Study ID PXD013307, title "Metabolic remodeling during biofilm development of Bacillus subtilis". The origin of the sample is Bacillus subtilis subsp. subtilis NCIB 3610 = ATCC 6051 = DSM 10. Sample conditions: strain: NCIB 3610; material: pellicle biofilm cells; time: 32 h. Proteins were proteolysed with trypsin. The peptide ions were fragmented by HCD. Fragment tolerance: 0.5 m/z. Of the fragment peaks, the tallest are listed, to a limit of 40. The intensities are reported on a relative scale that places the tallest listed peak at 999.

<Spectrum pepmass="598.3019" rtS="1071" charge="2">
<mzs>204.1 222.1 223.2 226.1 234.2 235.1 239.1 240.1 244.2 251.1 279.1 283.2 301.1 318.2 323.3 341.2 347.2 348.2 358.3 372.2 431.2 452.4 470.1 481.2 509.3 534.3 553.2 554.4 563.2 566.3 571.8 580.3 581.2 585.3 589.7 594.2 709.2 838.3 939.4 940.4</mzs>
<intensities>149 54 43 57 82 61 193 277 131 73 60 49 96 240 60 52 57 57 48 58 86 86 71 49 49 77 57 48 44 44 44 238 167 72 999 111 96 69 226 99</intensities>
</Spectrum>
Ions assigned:
| m/z | ion |
|---|---|
| 589.7 | precursor-H2O²⁺ |
| 240.1 | b2-NH3 |
| 318.2 | y3 |
| 939.4 | y8 |
| 239.1 | b2-H2O |
| 204.1 | y2 |
| 594.2 | y5 |
| 940.4 | y8+i |
| 301.1 | y3-NH3 |
| 709.2 | y6 |
| 431.2 | y4 |
| 534.3 | y9²⁺ |
| 585.3 | b5-NH3 |
| 838.3 | y7 |
| 341.2 | b3-NH3 |
| 358.3 | b3 |
Assignment: QKTEDYINGK (99%)
PTMs: none
Share of listed intensity explained: 62%
Cleavages seen: 8 of 9
From protein: Phosphate import ATP-binding protein PstB 2 (pstB2, P46341)
Protein positions: 258-267
Species: Bacillus subtilis
Measured neutral mass: 1194.589 Da
Order taken from the database: G9-K10